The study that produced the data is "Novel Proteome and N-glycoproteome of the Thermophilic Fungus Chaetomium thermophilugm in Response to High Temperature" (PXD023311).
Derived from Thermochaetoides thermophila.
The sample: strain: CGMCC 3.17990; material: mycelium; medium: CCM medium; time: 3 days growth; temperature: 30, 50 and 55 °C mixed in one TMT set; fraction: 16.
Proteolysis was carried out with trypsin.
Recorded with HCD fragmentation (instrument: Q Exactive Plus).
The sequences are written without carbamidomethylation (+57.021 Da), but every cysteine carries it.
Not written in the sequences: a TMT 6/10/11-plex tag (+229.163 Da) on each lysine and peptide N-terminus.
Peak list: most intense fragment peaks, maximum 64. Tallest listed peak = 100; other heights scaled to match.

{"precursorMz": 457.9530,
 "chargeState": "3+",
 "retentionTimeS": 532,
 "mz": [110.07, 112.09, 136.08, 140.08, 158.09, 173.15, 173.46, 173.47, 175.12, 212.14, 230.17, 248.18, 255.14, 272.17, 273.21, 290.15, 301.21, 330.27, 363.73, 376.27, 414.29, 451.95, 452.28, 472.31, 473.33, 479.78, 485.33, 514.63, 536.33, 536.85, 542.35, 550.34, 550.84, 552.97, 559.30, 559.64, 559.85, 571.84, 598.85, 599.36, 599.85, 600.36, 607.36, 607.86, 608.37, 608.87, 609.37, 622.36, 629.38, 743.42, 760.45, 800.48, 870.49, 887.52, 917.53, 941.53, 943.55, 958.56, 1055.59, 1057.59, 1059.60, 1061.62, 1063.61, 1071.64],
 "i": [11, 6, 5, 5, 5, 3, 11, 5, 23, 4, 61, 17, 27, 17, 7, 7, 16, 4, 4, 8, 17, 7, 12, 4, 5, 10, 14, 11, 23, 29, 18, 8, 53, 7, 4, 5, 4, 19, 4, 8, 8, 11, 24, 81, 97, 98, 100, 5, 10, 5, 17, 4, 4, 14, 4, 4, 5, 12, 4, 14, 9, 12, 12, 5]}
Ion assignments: 230.17 = intact tag | 550.84 = b7++ | 255.14 = y2-NH3 | 536.33 = y8++ | 175.12 = y1 | 542.35 = b4 | 272.17 = y2 | 414.29 = b2 | 301.21 = b1 | 887.52 = y6 | 485.33 = b3 | 452.28 = precursor-NH3+++ | 958.56 = y7 | 629.38 = b5 | 479.78 = y7++ | 451.95 = precursor-H2O+++ | 273.21 = a1 | 112.09 = Imm-R-NH3 | 1071.64 = y8 | 158.09 = y1-NH3 | 743.42 = b6 | 870.49 = y6-NH3 | 363.73 = y4-NH3++ | 941.53 = y7-NH3
Best match: ALAGSNKPR
Estimated confidence: 0.99
Mods: only the fixed ones
Chemical formula: C54[13C]8H108N16[15N]2O16
Precursor mass error: -2.0 ppm
Backbone bonds with an ion: 8 of 8
From protein: Mitochondrial intermediate peptidase (CTHT_0053100, G0SDV2)
Position in protein: 387-395
Taxon: Chaetomium thermophilum
Precursor neutral mass: 1370.837 Da